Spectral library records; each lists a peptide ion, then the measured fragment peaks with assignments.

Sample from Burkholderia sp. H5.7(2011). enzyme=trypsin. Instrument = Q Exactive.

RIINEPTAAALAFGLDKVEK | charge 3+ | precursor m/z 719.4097
'1037.5765': 100 [b10+]
'935.5224': 77 [y8+]
'1006.5612': 74 [y9+]
'439.2491': 72 [b8-H2O++]
'483.7723': 70 [b9++]
'788.4543': 58 [y7+]
'519.2905': 44 [b10++]
'626.3631': 39 [b5+]
'895.5021': 35 [b8+]
'966.5418': 34 [b9+]
'448.2541': 30 [b8++]
'1119.6451': 24 [y10+]
'806.4534': 21 [b7-H2O+]
'789.4396': 21
'731.4226': 20 [y6+]
'403.7292': 19 [b7-H2O++]
'503.3180': 18 [y4+]
'1221.6981': 17 [b12+]
'824.4705': 16 [b7+]
'1190.6837': 16 [y11+]
'1150.6642': 15 [b11+]
'468.2661': 15 [y8++]
'618.3499': 12 [y5+]
'660.3708': 11
'244.1659': 11
'1009.5834': 11 [a10+]
'157.1334': 11 [internal AL-CO]
'412.7353': 11 [b7++]
'503.7858': 10 [y9++]
'575.8339': 10 [b11++]
'185.1288': 10 [internal AL]
'475.2607': 9 [b9-NH3++]
'201.1243': 9
'560.3237': 9 [y10++]
'169.1340': 8
'173.1288': 8
'807.4407': 8 [b7-NH3+]
'185.1653': 8
'175.1196': 8
'228.1348': 8 [internal IN]
'193.0976': 7
'244.1301': 7 [internal DK]
'938.5362': 7
'171.1129': 7 [internal GL]
'513.3025': 7
'642.3502': 7
'844.4809': 7
'191.1185': 7
'1122.6514': 7
'474.7687': 6 [b9-H2O++]
'561.3060': 6
'1261.7090': 6 [y12+]
'425.2498': 6
'394.7268': 6 [y7++]
'226.1193': 6
'375.2238': 6 [y3+]
'197.1291': 6
'900.4413': 6
'920.4355': 6
'825.4571': 6
'213.1596': 6
'713.3975': 6 [b14++]
'258.1461': 6 [y2-H2O+]
'510.7762': 6 [b10-NH3++]
P(correct): 99%